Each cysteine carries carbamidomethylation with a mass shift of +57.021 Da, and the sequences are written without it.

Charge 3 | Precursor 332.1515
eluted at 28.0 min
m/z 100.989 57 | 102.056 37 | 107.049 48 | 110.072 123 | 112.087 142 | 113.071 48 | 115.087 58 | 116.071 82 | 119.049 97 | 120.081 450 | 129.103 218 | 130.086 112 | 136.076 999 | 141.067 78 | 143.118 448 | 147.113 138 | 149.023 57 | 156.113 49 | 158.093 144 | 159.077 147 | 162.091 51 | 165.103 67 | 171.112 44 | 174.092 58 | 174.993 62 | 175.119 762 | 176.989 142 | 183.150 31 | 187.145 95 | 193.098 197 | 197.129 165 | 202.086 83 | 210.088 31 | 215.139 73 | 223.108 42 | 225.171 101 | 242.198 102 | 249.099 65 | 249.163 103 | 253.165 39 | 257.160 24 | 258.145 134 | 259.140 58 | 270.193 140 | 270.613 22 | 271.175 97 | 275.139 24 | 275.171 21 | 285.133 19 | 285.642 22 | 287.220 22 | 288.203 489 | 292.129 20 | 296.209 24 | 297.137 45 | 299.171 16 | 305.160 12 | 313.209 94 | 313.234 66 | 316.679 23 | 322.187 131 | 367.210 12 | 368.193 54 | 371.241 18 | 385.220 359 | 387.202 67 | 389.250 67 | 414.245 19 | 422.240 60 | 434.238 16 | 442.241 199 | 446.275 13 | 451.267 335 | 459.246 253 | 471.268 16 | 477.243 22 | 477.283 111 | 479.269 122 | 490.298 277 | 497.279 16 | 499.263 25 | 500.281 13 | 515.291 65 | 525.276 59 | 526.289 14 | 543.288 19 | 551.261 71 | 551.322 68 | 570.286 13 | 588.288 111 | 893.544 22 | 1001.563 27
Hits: {"DAGYEHFR": 0.90}
Mods: none
Elemental formula: C44H59N13O14
Calculated mass: 993.4304 Da
Explained intensity: 34%
Bonds covered: 4 of 7
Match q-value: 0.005
Precursor neutral mass: 993.433 Da
Order not fixed by the main ion series: D1-Y4
Labelled peaks: {"175.119": "y1 +R", "322.187": "y2 +F", "459.246": "y3 +H", "588.288": "y4 +E", "158.093": "y1-NH3", "305.160": "y2-NH3", "570.286": "y4-H2O", "285.642": "y4-H2O²⁺", "159.077": "a2", "292.129": "internal-AGY", "102.056": "immonium E", "110.072": "immonium H", "112.087": "immonium R-NH3", "120.081": "immonium F", "136.076": "immonium Y"}
Likely also present: RLDGTYIR/3 at m/z 331.85, with b2 270.193, y2 288.203, b3 385.220, b4 442.241, y3 451.267, b5 543.288

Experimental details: Experimental condition: material: cell pellet. Proteins were proteolysed with trypsin. Note that the instrument was Q Exactive.